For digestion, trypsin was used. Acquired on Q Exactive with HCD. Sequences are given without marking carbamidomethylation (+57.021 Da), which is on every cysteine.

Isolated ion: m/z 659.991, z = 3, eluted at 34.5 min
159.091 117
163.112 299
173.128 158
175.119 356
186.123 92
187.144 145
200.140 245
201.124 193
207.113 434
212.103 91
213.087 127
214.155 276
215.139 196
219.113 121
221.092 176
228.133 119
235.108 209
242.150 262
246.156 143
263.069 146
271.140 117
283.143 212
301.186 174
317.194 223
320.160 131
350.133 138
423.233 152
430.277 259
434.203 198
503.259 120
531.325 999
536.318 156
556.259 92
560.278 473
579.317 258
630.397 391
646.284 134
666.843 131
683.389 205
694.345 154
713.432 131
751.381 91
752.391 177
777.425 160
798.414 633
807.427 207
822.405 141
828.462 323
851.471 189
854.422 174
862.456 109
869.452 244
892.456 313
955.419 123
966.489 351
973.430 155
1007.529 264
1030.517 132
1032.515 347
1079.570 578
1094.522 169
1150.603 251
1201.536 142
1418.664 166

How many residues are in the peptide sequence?
Number of residues: 18.

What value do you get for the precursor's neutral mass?
The value is 1976.951 Da, the product of (m/z − 1.00728) and 3.

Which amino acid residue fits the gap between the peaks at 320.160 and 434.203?
Peak-to-peak difference 114.043; matches asparagine (N), residue mass 114.043.

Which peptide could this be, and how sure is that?
YGVNPDPETLDM(ox)VTLAAR
Confidence: 0.99

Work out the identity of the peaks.
175.119 -> y1, 221.092 -> b2, 246.156 -> y2, 271.140 -> int(GVN), 317.194 -> y3, 320.160 -> b3, 430.277 -> y4, 434.203 -> b4, 531.325 -> y5, 556.259 -> int(PETLD), 630.397 -> y6, 646.284 -> b6, 666.843 -> y12(2+), 713.432 -> y7-CH4SO, 777.425 -> y7, 828.462 -> y8-CH4SO, 892.456 -> y8, 955.419 -> b9-H2O, 973.430 -> b9, 1201.536 -> b11

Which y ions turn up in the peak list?
y1, y2, y3, y4, y5, y6, y7, y8 and y12.

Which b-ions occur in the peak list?
b2, b3, b4, b6, b9 and b11.